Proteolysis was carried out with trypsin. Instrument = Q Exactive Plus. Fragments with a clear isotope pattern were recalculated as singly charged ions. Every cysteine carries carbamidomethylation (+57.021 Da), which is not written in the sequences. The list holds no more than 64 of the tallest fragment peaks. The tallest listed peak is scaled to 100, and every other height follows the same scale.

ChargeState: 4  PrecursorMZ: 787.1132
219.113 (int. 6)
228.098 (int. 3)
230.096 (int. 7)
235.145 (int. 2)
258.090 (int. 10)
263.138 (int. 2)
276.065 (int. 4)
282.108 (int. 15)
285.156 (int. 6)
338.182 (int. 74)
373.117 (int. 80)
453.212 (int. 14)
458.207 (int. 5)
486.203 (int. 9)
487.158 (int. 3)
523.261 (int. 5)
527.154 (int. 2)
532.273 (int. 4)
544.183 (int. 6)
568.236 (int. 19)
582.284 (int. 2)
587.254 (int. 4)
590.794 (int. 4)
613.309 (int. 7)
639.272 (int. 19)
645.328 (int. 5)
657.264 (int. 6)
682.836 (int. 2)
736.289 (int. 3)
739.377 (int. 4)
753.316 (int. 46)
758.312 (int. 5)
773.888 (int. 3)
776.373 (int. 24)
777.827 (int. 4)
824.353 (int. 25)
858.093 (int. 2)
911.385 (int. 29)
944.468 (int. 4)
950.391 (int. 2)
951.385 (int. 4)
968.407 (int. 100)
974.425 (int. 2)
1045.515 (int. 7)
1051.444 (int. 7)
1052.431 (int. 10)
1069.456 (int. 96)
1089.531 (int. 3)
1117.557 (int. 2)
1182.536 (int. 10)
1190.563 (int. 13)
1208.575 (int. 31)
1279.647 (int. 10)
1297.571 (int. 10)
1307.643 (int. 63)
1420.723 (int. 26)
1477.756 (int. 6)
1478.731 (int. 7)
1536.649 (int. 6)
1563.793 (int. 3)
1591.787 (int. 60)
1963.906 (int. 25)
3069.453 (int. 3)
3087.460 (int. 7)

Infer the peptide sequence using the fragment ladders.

The neutral mass calculated from the precursor m/z 787.1132 and charge 4+ is 3144.424 Da.

Here is the y series, read from the C-terminus and starting from water plus a proton (19.018):
y2 338.182: +319.164 = perhaps R + Y (order unknown)
y3 453.212: +115.030 = D
y4 568.236: +115.024 = D
y5 639.272: +71.036 = A
y6 753.316: +114.044 = N
y7 824.353: +71.037 = A
y8 911.385: +87.032 = S
y9 968.407: +57.022 = G
y10 1069.456: +101.049 = T
y11 1182.536: +113.080 = L/I
y12 1297.571: +115.035 = D
Subtract the last y ion from the whole peptide (MH+): 1847.86 = residues left unassigned

b series from the N-terminal end, starting value H+ (1.007):
b2 219.113: +218.106 = perhaps A + F (order unknown)
b? 613.309: +394.196 = residues left unassigned
b? 776.373: +163.064 = Y
b? 944.468: +168.095 = perhaps A + P (order unknown)
b? 1045.515: +101.047 = T
b? 1208.575: +163.060 = Y
b? 1307.643: +99.068 = V
b? 1420.723: +113.080 = L/I
b? 1477.756: +57.033 = G
b? 1591.787: +114.031 = N
b? 1963.906: +372.119 = residues left unassigned

Given the precursor mass, the b ion at 1591.787 and the y ion at 1297.571 break bonds that are 257.08 apart: perhaps C(+57.02) + P (order unknown)

Combined: <218.106><394.196>Y<168.095>TYVLGN<257.08>DLTGSANADD<319.164>. These steps give only the mass of each gap. Each L may be isoleucine.

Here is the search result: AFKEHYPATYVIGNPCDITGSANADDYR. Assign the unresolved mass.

AF accounts for the 218.106 gap (calc. 218.106).
KEH accounts for the 394.196 gap (calc. 394.196).
PA accounts for the 168.095 gap (calc. 168.090).
PC(cam) accounts for the 257.08 gap (calc. 257.083).
YR accounts for the 319.164 gap (calc. 319.164).
The peptide's calculated mass is 3144.425 Da.

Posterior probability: 99%
Fragment ions: 968.41 [y9]; 1069.46 [y10]; 373.12 [int PCD]; 338.18 [y2]; 1307.64 [b11]; 1591.79 [b14]; 753.32 [y6]; 1208.58 [b10]; 911.39 [y8]; 1420.72 [b12]; 1963.91 [b17]; 824.35 [y7]; 776.37 [b6]; 639.27 [y5]; 568.24 [y4]; 453.21 [y3]; 1190.56 [b10-H2O]; 1052.43 [y10-NH3]; 1182.54 [y11]; 258.09 [int PC]; 1297.57 [y12]; 1279.65 [a11]; 486.20 [int PCDI]; 1045.52 [b9]; 613.31 [b5]; 1051.44 [y10-H2O]; 230.10 [int PC-CO]; 1477.76 [b13]; 1536.65 [y14-H2O]; 285.16 [int IGN]; 219.11 [b2]; 523.26 [b9 2+]; 276.07 [int CD]; 951.39 [y9-NH3]; 944.47 [b8]; 739.38 [b13 2+]; 587.25 [int PCDIT]; 532.27 [int PATYV]; 777.83 [y14 2+]; 736.29 [y6-NH3]; 487.16 [int NPCD]; 1089.53 [b19 2+]; 1563.79 [a14]; 263.14 [int YV]; 235.15 [int YV-CO]; 950.39 [y9-H2O]